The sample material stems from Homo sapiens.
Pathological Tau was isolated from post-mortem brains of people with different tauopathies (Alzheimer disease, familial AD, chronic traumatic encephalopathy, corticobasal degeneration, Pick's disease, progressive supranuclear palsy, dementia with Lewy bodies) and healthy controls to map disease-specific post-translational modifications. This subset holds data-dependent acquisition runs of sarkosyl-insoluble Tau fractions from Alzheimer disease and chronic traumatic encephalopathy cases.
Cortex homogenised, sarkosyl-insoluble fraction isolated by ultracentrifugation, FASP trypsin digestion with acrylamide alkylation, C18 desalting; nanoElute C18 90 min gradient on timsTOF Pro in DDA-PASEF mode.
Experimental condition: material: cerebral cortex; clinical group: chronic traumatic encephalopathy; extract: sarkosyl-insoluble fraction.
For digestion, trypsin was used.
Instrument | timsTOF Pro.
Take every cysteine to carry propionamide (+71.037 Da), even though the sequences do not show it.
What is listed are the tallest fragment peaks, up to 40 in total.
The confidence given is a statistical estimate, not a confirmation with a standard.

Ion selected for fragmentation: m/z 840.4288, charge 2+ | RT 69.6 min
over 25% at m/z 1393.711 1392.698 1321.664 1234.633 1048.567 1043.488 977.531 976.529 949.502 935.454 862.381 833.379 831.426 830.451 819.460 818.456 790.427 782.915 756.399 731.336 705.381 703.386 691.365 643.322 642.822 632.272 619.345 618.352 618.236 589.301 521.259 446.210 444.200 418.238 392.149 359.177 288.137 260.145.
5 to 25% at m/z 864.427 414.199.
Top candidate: CLASGEVMISSLGDVK
P(correct): 99%
Monoisotopic mass: 1678.8270 Da | Cleavages seen: 10 of 15 | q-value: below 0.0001 | Protein match: Methanethiol oxidase (SELENBP1, Q13228) | Position in protein: 141-156 | Organism: Homo sapiens | Neutral mass: 1678.843 Da
Fragment ions: {"418.238": "y4", "618.352": "y6", "705.381": "y7", "818.456": "y8", "949.502": "y9", "1048.567": "y10", "589.301": "y11++", "1234.633": "y12", "1321.664": "y13", "1392.698": "y14", "288.137": "b2", "359.177": "b3", "446.210": "b4", "632.272": "b6", "731.336": "b7", "862.381": "b8", "260.145": "a2", "831.426": "parent-H2O++", "1393.711": "y14 13C"}